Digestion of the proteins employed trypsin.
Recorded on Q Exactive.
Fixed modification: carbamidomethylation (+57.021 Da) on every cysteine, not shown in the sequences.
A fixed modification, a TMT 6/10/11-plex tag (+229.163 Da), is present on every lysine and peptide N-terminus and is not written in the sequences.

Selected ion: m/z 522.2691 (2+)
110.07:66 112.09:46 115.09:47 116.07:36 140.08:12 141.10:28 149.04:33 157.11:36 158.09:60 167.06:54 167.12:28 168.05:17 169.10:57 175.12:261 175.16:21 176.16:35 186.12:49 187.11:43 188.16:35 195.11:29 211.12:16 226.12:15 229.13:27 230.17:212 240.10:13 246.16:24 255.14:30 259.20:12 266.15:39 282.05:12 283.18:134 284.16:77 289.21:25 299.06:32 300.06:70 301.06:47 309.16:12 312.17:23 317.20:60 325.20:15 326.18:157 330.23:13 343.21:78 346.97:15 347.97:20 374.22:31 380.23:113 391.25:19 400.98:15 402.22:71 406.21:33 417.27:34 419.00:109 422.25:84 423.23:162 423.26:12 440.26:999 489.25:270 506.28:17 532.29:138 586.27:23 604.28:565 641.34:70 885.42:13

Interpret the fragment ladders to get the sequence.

The precursor at m/z 522.2691, charge 2+, has a neutral mass of 1042.524 Da.

In the y series, reading runs from the C-terminus and begins at water plus a proton (19.018):
y1 175.12: +156.10 = R
y2 246.16: +71.04 = A
y3 343.21: +97.05 = P
y4 440.26: +97.05 = P
MH+ minus the last y ion: 603.27 = a gap, not read here

b ladder (N-terminus first), start = proton (1.007):
b1 317.20: +316.19 = S with the terminal +229.16
b2 374.22: +57.02 = G
b3 489.25: +115.03 = D
b4 604.28: +115.03 = D

Match: SGDDPPAR, calculated mass 1042.525 Da.

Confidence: 99%
Assigned peaks: y4 (440.26) | b4 (604.28) | b3 (489.25) | y1 (175.12) | cleaved tag (230.17) | y4-NH3 (423.23) | y3-NH3 (326.18) | y4-H2O (422.25) | y3 (343.21) | b1 (317.20) | y1-NH3 (158.09) | int(PA) (169.10) | immonium R-NH3 (112.09) | int(PPA) (266.15) | y1-H2O (157.11) | b2 (374.22) | int(PP) (195.11) | int(PA-CO) (141.10) | int(PP-CO) (167.12) | y2-NH3 (229.13) | a1 (289.21) | y2 (246.16) | b4-H2O (586.27) | y3-H2O (325.20)